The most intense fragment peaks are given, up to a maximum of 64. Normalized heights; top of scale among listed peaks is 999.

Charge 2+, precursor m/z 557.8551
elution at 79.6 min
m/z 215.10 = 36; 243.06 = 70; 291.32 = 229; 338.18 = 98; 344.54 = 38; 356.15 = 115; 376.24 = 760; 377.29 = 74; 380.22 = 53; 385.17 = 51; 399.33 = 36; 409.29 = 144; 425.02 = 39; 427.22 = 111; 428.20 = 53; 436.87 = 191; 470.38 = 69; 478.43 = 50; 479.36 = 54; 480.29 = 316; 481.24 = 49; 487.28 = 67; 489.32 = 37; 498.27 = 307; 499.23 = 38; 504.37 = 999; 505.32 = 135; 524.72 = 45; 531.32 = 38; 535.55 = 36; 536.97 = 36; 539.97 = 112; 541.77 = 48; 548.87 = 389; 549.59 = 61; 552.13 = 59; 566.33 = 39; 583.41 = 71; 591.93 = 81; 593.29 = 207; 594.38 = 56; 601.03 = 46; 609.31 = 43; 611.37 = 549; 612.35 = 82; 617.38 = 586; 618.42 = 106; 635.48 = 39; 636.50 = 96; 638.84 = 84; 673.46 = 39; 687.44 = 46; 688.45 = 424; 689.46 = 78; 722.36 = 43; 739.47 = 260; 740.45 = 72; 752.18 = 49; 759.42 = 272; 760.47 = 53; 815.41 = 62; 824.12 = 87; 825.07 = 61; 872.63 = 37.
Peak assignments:
* 376.24 = y_1
* 504.37 = y_2
* 617.38 = y_3
* 688.45 = y_4
* 759.42 = y_5
* 380.22 = y_5(2+)
* 872.63 = y_6
* 436.87 = y_6(2+)
* 243.06 = b_2
* 356.15 = b_3
* 427.22 = b_4
* 498.27 = b_5
* 611.37 = b_6
* 739.47 = b_7
* 487.28 = y_2-17
* 338.18 = b_3-18
* 409.29 = b_4-18
* 480.29 = b_5-18
* 593.29 = b_6-18
* 722.36 = b_7-17
* 215.10 = a_2
* 548.87 = precursor-18(2+)
* 377.29 = y_1 13C
* 481.24 = b_5-18 13C
* 499.23 = b_5 13C
* 505.32 = y_2 13C
* 594.38 = b_6-18 13C
* 612.35 = b_6 13C
* 618.42 = y_3 13C
* 689.46 = y_4 13C
* 740.45 = b_7 13C
* 760.47 = y_5 13C
Potential peptides:
- ELLAALQK(tmt) (almost certain)
Mods: a TMT 6/10/11-plex tag on K8
Theoretical neutral mass: 1113.6960 Da
Precursor mass error: -0.4 ppm
Share of listed intensity explained: 78%
Backbone bonds with an ion: 6 of 7
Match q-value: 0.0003
Neutral mass: 1113.696 Da

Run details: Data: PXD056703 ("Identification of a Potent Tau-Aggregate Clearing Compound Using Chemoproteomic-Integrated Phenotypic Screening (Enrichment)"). Sample: Homo sapiens. The sample: strain: SH-SY5Y; material: cell lysate; extract: streptavidin enrichment of probe-labelled proteins. Protease for the digest: trypsin. The instrument was Orbitrap Fusion Lumos, and the fragmentation method was CID. The fragment scans are low resolution (about ±0.5 m/z).